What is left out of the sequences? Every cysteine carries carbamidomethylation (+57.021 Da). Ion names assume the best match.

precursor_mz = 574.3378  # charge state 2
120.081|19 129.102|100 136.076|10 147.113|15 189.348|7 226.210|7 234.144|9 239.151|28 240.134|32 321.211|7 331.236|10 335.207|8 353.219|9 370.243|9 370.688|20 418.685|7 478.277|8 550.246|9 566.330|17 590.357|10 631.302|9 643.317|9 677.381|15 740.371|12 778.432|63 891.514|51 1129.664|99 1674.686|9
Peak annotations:
147.113 y1
331.236 y3
590.357 y6
677.381 y7
778.432 y8
891.514 y9
370.243 b3
129.102 y1-H2O
239.151 b2-H2O
240.134 b2-NH3
353.219 b3-NH3
Likeliest peptide: QKITSATSAIK
Match confidence: 99%
Modified residues: none
Chemical formula: C49H90N14O17
Theoretical neutral mass: 1146.6608 Da
Precursor error: +0.2 ppm
Observed mass: 1146.661 Da
Order taken from the database: Q1-K2, A6-S8, A9-I10

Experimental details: The biological material was derived from Arabidopsis thaliana. Sample conditions: material: seedlings; time: 14 days; extract: anti-GFP co-immunoprecipitate. Digestion was done with trypsin. The peptides were measured on Q Exactive. Where isotope peaks gave a fragment's charge, it was converted to its singly charged m/z.